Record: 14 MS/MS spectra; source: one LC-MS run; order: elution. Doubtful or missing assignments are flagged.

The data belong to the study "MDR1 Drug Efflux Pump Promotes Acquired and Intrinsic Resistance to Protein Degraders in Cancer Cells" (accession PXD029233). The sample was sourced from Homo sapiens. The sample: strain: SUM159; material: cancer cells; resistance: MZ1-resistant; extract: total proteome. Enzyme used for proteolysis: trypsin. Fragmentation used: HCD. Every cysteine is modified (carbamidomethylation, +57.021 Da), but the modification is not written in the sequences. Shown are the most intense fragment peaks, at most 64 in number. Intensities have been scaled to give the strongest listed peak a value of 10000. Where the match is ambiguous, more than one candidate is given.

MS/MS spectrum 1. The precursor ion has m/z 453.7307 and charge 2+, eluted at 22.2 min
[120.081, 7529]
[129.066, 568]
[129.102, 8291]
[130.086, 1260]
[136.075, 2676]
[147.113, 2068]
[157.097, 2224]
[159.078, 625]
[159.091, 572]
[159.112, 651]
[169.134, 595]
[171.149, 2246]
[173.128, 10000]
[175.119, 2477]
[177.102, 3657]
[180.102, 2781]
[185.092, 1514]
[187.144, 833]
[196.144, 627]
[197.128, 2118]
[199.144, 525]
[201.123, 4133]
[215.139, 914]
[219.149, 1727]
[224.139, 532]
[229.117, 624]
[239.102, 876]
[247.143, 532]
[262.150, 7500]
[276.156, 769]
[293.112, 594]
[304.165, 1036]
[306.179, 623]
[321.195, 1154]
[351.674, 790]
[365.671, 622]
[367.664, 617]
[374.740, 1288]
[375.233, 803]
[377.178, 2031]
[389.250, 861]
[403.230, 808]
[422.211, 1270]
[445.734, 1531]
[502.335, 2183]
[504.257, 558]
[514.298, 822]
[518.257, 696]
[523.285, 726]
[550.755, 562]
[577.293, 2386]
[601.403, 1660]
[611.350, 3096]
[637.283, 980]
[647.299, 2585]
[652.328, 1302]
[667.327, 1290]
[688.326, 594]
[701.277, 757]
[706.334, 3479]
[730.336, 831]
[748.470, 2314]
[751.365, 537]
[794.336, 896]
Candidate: SLEVSDTR - fairly high
Modifications: none
Share of listed intensity explained: 20%
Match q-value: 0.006
Fragment annotation: 175.119 -> y1; 577.293 -> y5; 706.334 -> y6; 201.123 -> b2; 688.326 -> y6-H2O; 173.128 -> a2

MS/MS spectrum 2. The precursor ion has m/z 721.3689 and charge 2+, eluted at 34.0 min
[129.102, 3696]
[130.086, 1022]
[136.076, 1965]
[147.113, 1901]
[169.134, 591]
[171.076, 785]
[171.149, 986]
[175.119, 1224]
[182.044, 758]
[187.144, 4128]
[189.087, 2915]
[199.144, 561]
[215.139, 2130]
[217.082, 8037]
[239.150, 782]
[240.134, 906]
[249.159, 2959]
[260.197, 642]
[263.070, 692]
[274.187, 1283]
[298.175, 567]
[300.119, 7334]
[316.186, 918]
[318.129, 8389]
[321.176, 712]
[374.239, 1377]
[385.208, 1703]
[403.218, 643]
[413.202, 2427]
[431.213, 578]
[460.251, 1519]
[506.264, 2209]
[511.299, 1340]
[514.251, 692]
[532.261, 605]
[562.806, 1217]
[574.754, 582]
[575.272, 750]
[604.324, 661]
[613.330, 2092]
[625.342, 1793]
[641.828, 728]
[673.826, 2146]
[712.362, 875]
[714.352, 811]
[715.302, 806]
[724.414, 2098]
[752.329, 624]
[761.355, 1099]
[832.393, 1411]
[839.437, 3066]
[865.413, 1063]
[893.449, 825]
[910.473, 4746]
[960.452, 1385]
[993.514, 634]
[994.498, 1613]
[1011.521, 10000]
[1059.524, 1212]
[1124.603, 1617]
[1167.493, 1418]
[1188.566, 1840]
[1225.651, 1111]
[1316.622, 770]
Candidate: SETITADVNHNLK - high
Modifications: none
Share of listed intensity explained: 71%
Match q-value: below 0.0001
Fragment annotation: 147.113 -> y1; 260.197 -> y2; 374.239 -> y3; 511.299 -> y4; 625.342 -> y5; 724.414 -> y6; 839.437 -> y7; 910.473 -> y8; 1011.521 -> y9; 506.264 -> y9++; 1124.603 -> y10; 562.806 -> y10++; 1225.651 -> y11; 613.330 -> y11++; 217.082 -> b2; 318.129 -> b3; 431.213 -> b4; 532.261 -> b5; 129.102 -> y1-H2O; 130.086 -> y1-NH3; 893.449 -> y8-NH3; 993.514 -> y9-H2O; 994.498 -> y9-NH3; 604.324 -> y11-H2O++; 300.119 -> b3-H2O; 413.202 -> b4-H2O; 514.251 -> b5-H2O; 189.087 -> a2; 403.218 -> a4; 712.362 -> parent-H2O++; 187.144 -> int(TI-CO); 215.139 -> int(TI); 298.175 -> int(TIT-H2O); 316.186 -> int(TIT)

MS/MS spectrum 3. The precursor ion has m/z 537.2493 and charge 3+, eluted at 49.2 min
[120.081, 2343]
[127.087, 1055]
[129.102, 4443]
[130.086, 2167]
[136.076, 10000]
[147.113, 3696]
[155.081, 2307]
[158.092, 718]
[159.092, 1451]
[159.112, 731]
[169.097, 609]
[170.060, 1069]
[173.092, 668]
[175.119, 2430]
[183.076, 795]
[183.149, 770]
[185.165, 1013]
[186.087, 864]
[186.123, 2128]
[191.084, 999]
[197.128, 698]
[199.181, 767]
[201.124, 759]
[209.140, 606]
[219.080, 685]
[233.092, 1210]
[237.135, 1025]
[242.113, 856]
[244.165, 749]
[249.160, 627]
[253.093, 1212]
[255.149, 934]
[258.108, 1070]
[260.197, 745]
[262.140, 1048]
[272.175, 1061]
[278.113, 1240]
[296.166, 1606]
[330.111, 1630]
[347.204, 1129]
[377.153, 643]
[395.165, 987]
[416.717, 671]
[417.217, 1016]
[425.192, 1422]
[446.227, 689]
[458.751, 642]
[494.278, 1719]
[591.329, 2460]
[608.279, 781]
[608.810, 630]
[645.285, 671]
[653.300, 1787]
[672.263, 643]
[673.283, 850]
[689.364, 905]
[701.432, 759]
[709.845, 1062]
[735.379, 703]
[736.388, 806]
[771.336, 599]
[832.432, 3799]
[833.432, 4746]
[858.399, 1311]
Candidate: EAEDNIREM(+15.99)LM(+15.99)AR - low
Fragment annotation: 175.119 -> y1; 653.300 -> y5; 158.092 -> y1-NH3; 183.076 -> b2-H2O; 173.092 -> a2

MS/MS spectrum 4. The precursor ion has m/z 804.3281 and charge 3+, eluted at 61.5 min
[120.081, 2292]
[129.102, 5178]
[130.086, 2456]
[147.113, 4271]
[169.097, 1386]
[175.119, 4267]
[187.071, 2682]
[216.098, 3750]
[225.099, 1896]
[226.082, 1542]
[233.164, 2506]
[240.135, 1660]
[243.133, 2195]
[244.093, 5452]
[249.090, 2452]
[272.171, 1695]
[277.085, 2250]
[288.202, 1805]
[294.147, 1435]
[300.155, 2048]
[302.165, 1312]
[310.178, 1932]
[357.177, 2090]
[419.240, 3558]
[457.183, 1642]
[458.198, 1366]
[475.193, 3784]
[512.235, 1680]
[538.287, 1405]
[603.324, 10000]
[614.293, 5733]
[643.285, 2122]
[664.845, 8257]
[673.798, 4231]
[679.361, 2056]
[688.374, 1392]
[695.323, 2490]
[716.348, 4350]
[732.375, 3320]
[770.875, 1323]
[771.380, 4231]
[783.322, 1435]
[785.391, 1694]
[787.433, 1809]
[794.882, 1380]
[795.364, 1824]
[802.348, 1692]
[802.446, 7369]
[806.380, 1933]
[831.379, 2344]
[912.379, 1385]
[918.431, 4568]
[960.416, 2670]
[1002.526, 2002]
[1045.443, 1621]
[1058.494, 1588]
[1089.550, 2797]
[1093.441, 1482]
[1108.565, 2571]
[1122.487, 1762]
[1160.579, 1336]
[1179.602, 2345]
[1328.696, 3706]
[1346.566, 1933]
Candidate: HSSYPAGTEDDEGM(+15.99)GEEPSPFR - fairly high
Modifications: oxidation on M14
Share of listed intensity explained: 25%
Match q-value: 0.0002
Fragment annotation: 175.119 -> y1; 419.240 -> y3; 603.324 -> y5; 302.165 -> y5++; 732.375 -> y6; 918.431 -> y8; 1122.487 -> y10; 225.099 -> b2; 475.193 -> b4; 643.285 -> b6; 1058.494 -> y10-CH4SO; 457.183 -> b4-H2O; 912.379 -> b9-H2O; 120.081 -> imm F

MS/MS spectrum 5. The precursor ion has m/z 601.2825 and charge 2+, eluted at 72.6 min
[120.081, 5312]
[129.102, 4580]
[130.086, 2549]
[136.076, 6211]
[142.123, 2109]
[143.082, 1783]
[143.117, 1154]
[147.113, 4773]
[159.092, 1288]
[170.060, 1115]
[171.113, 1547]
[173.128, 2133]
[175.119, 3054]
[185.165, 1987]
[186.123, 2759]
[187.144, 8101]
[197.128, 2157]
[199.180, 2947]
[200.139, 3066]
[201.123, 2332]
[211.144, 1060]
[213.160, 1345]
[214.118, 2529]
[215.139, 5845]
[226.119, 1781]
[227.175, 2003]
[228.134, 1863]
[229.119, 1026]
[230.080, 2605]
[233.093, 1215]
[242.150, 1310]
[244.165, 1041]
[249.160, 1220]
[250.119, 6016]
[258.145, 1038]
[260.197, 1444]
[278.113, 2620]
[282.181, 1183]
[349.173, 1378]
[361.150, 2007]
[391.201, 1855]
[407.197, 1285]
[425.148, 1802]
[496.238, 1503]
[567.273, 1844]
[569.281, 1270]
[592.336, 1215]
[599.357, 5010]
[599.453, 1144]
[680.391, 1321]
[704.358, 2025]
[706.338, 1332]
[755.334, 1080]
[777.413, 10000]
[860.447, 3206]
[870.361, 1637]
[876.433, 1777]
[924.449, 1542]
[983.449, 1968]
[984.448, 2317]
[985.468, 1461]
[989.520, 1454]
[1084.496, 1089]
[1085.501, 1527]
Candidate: NYM(+15.99)PLAFSDK - high
Modifications: oxidation on M3
Share of listed intensity explained: 38%
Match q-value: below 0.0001
Fragment annotation: 147.113 -> y1; 349.173 -> y3; 496.238 -> y4; 567.273 -> y5; 777.413 -> y7; 924.449 -> y8; 278.113 -> b2; 425.148 -> b3; 129.102 -> y1-H2O; 130.086 -> y1-NH3; 860.447 -> y8-CH4SO; 361.150 -> b3-CH4SO; 250.119 -> a2; 569.281 -> parent-CH4SO++; 282.181 -> int(PLA); 120.081 -> imm F; 136.076 -> imm Y

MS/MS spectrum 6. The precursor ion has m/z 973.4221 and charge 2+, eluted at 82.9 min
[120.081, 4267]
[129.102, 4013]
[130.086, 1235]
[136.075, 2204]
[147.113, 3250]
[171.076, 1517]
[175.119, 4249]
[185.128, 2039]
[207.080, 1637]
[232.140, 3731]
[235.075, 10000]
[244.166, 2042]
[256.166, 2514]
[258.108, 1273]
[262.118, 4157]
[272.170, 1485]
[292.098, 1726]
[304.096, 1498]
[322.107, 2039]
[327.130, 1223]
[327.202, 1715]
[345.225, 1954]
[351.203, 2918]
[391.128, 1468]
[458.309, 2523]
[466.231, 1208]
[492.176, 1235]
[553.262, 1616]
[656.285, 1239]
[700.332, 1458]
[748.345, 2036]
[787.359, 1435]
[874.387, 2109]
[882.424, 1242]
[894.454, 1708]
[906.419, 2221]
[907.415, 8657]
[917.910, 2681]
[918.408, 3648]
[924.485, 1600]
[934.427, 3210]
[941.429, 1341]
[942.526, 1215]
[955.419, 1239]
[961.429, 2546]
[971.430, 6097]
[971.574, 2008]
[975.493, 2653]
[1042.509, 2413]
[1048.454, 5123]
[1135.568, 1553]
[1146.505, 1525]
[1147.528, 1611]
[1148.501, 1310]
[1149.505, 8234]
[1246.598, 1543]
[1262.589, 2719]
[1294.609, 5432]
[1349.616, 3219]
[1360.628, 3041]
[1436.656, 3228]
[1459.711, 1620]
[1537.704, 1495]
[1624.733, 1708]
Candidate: M(+15.99)SSSTSSLTSSSSFSDGFK - high
Modifications: oxidation on M1
Share of listed intensity explained: 43%
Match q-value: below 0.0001
Fragment annotation: 147.113 -> y1; 351.203 -> y3; 466.231 -> y4; 553.262 -> y5; 700.332 -> y6; 787.359 -> y7; 874.387 -> y8; 961.429 -> y9; 1048.454 -> y10; 1149.505 -> y11; 1262.589 -> y12; 1349.616 -> y13; 1436.656 -> y14; 1537.704 -> y15; 1624.733 -> y16; 235.075 -> b2; 322.107 -> b3; 129.102 -> y1-H2O; 130.086 -> y1-NH3; 171.076 -> b2-CH4SO; 258.108 -> b3-CH4SO; 304.096 -> b3-H2O; 391.128 -> b4-H2O; 492.176 -> b5-H2O; 207.080 -> a2; 120.081 -> imm F

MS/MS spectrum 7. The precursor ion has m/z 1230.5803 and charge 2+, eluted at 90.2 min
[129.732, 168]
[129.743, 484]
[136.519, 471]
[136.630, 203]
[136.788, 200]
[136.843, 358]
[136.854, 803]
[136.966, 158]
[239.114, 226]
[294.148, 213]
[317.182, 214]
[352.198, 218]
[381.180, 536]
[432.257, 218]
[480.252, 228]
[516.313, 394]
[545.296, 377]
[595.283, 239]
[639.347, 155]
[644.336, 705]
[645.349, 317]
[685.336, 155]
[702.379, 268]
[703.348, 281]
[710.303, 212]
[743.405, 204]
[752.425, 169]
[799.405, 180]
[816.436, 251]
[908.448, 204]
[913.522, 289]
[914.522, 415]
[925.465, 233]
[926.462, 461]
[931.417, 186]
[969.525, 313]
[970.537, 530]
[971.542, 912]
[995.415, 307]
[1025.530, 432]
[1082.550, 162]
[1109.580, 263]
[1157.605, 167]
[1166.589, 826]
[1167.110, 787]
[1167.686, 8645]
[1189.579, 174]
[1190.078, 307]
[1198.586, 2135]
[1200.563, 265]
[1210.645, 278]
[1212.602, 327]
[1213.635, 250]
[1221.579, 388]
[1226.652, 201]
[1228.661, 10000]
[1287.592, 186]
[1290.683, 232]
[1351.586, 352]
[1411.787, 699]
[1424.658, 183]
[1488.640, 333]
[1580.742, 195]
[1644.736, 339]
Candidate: AGSNM(+15.99)LLIGVHGPTTPCEEVSM(+15.99)K - fairly high
Modifications: oxidation on M5 and oxidation on M22
Share of listed intensity explained: 20%
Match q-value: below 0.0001
Fragment annotation: 294.148 -> y2; 381.180 -> y3; 480.252 -> y4; 995.415 -> y8; 1351.586 -> y12; 1488.640 -> y13; 1644.736 -> y15; 703.348 -> b7; 816.436 -> b8; 1109.580 -> b11; 1166.589 -> b12; 317.182 -> y3-CH4SO; 545.296 -> y5-CH4SO; 931.417 -> y8-CH4SO; 1287.592 -> y12-CH4SO; 1580.742 -> y15-CH4SO; 639.347 -> b7-CH4SO; 685.336 -> b7-H2O; 752.425 -> b8-CH4SO; 799.405 -> b8-NH3; 1198.586 -> parent-CH4SO++; 1221.579 -> parent-H2O++

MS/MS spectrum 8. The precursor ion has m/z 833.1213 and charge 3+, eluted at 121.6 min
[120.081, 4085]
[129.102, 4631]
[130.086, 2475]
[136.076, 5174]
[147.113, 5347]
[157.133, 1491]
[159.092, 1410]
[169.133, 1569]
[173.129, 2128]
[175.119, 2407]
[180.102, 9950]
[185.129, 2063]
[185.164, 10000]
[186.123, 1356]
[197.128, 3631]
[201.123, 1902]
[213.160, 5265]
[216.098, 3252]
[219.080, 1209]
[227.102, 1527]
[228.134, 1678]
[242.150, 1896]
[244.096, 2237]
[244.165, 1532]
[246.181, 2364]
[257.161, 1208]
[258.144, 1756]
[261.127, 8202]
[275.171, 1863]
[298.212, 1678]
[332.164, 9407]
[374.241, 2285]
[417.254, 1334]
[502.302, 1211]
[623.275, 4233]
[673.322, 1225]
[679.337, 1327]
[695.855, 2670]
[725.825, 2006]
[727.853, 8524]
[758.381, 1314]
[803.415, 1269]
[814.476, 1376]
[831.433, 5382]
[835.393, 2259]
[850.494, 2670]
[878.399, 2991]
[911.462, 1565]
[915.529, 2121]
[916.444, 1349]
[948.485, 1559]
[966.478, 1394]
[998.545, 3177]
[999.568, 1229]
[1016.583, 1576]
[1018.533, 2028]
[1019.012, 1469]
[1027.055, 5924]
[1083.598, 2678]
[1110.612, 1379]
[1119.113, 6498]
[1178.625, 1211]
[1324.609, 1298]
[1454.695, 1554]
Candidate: LM(+15.99)ALGPIRLEQDQTTAQLQVQK - fairly high
Modifications: oxidation on M2
Share of listed intensity explained: 38%
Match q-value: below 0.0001
Fragment annotation: 147.113 -> y1; 275.171 -> y2; 374.241 -> y3; 502.302 -> y4; 814.476 -> y7; 915.529 -> y8; 1016.583 -> y9; 1027.055 -> y18++; 1083.598 -> y19++; 1119.113 -> y20++; 261.127 -> b2; 332.164 -> b3; 129.102 -> y1-H2O; 130.086 -> y1-NH3; 257.161 -> y2-H2O; 258.144 -> y2-NH3; 1018.533 -> y18-NH3++; 1110.612 -> y20-NH3++; 197.128 -> b2-CH4SO; 850.494 -> b8-H2O; 242.150 -> int(ALG)

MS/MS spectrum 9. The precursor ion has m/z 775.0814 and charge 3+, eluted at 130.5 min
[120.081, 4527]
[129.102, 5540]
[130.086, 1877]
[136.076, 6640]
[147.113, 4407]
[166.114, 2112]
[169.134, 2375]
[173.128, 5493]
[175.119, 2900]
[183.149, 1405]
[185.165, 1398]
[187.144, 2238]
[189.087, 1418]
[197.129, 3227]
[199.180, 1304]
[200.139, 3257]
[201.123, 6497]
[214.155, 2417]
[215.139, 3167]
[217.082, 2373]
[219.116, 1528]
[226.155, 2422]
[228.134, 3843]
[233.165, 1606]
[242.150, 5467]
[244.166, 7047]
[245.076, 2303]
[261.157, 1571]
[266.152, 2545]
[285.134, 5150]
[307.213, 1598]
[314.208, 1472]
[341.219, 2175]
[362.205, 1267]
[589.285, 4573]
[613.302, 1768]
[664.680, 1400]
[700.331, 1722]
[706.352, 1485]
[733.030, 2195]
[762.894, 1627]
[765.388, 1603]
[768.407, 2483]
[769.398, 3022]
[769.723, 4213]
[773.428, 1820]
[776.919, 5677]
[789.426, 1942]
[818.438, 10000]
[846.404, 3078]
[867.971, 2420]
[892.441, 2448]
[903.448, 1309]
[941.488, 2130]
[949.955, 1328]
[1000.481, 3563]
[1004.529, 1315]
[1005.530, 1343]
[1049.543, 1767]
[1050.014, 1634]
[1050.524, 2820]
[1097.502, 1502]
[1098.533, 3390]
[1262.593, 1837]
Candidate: SLLQM(+15.99)VPLDEGASERPLQVPK - fairly high
Modifications: oxidation on M5
Share of listed intensity explained: 29%
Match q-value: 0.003
Fragment annotation: 147.113 -> y1; 244.166 -> y2; 341.219 -> y6++; 818.438 -> y15++; 867.971 -> y16++; 941.488 -> y17++; 1005.530 -> y18++; 201.123 -> b2; 314.208 -> b3; 129.102 -> y1-H2O; 130.086 -> y1-NH3; 226.155 -> y2-H2O; 173.128 -> a2

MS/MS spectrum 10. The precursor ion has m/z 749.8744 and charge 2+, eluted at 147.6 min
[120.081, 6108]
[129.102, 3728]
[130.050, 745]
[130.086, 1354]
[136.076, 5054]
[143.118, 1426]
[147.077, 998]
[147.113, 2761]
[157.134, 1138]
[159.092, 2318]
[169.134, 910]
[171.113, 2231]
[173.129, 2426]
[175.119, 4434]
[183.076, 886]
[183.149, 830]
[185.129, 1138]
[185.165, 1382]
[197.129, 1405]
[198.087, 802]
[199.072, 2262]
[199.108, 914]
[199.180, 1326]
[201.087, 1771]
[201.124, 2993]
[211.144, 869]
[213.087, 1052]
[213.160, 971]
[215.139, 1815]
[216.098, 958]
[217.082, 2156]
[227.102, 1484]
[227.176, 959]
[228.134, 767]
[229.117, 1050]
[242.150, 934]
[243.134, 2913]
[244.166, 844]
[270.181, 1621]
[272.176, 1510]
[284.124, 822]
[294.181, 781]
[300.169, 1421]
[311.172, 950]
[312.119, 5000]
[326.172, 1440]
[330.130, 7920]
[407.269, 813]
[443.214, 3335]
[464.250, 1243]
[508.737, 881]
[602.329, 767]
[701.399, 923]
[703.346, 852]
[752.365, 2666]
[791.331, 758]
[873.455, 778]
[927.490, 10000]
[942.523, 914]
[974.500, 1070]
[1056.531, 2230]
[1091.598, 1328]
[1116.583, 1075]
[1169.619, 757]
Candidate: (+42.01)-ASELEPEVQAIDR - high
Modifications: acetylation on the N-terminus
Share of listed intensity explained: 34%
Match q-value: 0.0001
Fragment annotation: 175.119 -> y1; 602.329 -> y5; 701.399 -> y6; 927.490 -> y8; 464.250 -> y8++; 1056.531 -> y9; 1169.619 -> y10; 201.087 -> b2; 330.130 -> b3; 443.214 -> b4; 183.076 -> b2-H2O; 312.119 -> b3-H2O; 326.172 -> int(PEV)

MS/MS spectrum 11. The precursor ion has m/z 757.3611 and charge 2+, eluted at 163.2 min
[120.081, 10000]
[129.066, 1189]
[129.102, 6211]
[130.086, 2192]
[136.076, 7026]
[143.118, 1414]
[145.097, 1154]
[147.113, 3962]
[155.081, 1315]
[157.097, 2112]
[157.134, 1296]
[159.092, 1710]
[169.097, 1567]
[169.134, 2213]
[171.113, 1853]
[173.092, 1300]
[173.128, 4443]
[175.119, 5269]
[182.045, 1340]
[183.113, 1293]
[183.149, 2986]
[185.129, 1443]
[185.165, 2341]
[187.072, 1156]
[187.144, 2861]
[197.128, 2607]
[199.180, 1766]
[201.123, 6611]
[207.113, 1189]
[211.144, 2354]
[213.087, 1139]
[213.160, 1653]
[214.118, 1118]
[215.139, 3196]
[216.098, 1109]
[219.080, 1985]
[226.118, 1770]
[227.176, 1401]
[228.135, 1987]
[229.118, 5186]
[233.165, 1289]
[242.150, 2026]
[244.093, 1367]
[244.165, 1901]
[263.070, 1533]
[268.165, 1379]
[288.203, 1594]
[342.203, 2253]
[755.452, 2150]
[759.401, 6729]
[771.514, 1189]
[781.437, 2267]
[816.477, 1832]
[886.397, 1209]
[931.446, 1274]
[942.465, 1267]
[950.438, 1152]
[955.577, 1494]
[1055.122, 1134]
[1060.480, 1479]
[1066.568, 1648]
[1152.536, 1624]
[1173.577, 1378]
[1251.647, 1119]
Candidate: DM(+15.99)NADAVFAFQLR - fairly high
Modifications: oxidation on M2
Share of listed intensity explained: 16%
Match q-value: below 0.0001
Fragment annotation: 175.119 -> y1; 288.203 -> y2; 781.437 -> y6; 1066.568 -> y9; 1251.647 -> y11; 263.070 -> b2; 120.081 -> imm F

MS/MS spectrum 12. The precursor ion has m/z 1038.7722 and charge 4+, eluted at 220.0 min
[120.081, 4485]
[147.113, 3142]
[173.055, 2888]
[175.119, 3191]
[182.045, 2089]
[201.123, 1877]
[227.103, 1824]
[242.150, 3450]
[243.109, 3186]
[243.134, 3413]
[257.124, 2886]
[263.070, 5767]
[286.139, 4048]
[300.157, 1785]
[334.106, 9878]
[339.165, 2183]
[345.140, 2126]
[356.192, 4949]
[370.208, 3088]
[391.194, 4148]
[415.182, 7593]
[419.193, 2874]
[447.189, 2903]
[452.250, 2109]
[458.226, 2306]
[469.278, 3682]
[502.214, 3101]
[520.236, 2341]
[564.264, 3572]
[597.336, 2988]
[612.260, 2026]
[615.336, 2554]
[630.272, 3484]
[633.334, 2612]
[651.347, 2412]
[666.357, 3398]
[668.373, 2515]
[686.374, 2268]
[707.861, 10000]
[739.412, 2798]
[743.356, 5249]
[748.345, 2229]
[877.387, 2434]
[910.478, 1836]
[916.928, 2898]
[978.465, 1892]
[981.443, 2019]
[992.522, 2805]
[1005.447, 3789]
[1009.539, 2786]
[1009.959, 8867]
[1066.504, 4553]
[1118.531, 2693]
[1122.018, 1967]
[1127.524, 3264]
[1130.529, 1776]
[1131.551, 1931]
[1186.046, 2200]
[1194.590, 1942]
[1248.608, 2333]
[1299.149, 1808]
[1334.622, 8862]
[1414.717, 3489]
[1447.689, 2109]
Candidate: QNLLQAAGNVGQASGELLQQIGESDTDPHFQDALM(+15.99)QLAK - fairly high
Modifications: oxidation on M35
Share of listed intensity explained: 47%
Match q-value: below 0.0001
Fragment annotation: 147.113 -> y1; 1414.717 -> y12; 707.861 -> y12++; 916.928 -> y16++; 981.443 -> y17++; 1009.959 -> y18++; 1066.504 -> y19++; 1130.529 -> y20++; 243.109 -> b2; 356.192 -> b3; 469.278 -> b4; 597.336 -> b5; 668.373 -> b6; 739.412 -> b7; 910.478 -> b9; 1009.539 -> b10; 201.123 -> y2-NH3; 1122.018 -> y20-NH3++; 1186.046 -> y21-NH3++; 339.165 -> b3-NH3; 452.250 -> b4-NH3; 651.347 -> b6-NH3; 992.522 -> b10-NH3; 242.150 -> int(LQ); 243.134 -> int(EL); 257.124 -> int(QQ); 300.157 -> int(GEL); 345.140 -> int(ASGE); 370.208 -> int(LQQ); 447.189 -> int(DALM(+15.99)); 120.081 -> imm F

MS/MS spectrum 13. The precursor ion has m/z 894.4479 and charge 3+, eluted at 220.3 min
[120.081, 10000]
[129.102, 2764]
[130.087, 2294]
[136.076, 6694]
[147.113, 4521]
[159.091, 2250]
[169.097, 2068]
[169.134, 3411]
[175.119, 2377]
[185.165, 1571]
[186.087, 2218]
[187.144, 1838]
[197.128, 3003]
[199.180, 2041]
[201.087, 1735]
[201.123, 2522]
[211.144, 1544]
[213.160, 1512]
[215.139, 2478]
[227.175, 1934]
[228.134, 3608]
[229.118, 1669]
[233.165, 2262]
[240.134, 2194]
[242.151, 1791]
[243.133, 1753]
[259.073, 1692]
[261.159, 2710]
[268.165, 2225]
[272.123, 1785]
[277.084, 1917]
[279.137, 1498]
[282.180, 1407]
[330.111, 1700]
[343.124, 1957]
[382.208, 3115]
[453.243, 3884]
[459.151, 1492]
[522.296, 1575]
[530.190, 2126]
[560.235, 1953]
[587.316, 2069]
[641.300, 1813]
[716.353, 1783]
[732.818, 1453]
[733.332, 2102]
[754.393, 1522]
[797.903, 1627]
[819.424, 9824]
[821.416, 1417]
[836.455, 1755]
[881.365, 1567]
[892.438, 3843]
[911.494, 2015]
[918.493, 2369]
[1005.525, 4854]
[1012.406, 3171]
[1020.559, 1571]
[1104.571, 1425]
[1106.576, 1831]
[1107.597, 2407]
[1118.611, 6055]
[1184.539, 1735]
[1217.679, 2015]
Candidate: EM(+15.99)AEAYLGMPVANAVISVPAEFDLK - fairly high
Modifications: oxidation on M2
Share of listed intensity explained: 49%
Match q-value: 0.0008
Fragment annotation: 147.113 -> y1; 522.296 -> y4; 819.424 -> y7; 918.493 -> y8; 1005.525 -> y9; 1118.611 -> y10; 1217.679 -> y11; 277.084 -> b2; 881.365 -> b8; 1012.406 -> b9; 129.102 -> y1-H2O; 130.087 -> y1-NH3; 259.073 -> b2-H2O; 330.111 -> b3-H2O; 459.151 -> b4-H2O; 530.190 -> b5-H2O; 268.165 -> int(PVA); 272.123 -> int(AEA); 382.208 -> int(PVAN); 453.243 -> int(PVANA); 560.235 -> int(PAEFD); 120.081 -> imm F; 136.076 -> imm Y

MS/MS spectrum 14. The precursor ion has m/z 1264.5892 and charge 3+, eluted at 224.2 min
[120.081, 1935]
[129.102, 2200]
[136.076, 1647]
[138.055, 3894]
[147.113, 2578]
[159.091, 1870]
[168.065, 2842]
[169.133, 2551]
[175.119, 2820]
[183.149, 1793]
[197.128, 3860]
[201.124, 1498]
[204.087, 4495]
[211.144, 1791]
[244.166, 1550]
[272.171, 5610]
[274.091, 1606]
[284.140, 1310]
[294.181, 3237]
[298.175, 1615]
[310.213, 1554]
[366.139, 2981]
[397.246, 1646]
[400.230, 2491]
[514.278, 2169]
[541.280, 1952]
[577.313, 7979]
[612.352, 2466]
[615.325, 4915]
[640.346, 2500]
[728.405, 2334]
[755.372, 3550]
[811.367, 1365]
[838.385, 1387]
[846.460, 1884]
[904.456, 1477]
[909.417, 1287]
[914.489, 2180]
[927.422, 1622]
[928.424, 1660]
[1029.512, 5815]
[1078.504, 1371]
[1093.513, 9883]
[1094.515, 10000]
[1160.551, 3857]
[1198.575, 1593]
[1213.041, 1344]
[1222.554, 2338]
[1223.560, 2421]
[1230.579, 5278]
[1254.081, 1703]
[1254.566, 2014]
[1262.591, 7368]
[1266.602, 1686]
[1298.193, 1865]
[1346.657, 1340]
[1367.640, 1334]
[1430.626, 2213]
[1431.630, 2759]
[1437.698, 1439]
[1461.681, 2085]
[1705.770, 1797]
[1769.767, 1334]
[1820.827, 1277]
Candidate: GTPPDM(+15.99)PVFTEQM(+15.99)QIQQEQLDSVMDWLTNQPR - fairly high
Modifications: oxidation on M6 and oxidation on M13
Share of listed intensity explained: 23%
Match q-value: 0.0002
Fragment annotation: 175.119 -> y1; 272.171 -> y2; 400.230 -> y3; 514.278 -> y4; 615.325 -> y5; 728.405 -> y6; 914.489 -> y7; 1029.512 -> y8; 1160.551 -> y9; 1346.657 -> y11; 1461.681 -> y12; 811.367 -> b8; 120.081 -> imm F; 159.091 -> imm W